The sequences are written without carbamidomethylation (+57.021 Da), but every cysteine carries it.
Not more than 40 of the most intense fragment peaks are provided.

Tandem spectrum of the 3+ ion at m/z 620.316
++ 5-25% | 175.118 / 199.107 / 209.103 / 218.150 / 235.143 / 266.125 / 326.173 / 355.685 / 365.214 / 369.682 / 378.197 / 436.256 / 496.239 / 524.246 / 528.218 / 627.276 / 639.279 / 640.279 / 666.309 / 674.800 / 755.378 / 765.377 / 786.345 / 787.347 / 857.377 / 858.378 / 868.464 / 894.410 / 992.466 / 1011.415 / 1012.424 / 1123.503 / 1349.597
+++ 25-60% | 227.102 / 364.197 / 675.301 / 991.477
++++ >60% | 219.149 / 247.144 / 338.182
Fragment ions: y2 = 218.150, int(PEV) = 326.173, y3 = 365.214, b6-17(2+) = 369.682, b6(2+) = 378.197, y4 = 436.256, y9(2+) = 496.239, int(EW[Trp->Kynurenin]AH) = 528.218, y6 = 666.309, b6 = 755.378, y7 = 765.377, b7 = 868.464, y8 = 894.410, y9 = 991.477
Interpretation: KVEW[Trp->Kynurenin]AHLPEVDDAFAK (75%)
Measured neutral mass: 1857.926 Da

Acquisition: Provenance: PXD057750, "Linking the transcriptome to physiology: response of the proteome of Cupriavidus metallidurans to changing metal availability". Biological source: Cupriavidus metallidurans CH34. Conditions of this sample: medium: Tris-buffered mineral salt medium with sodium gluconate. The enzyme used for digestion was trypsin. Mass spectrometer: Orbitrap Exploris 480. Fragmentation method: HCD.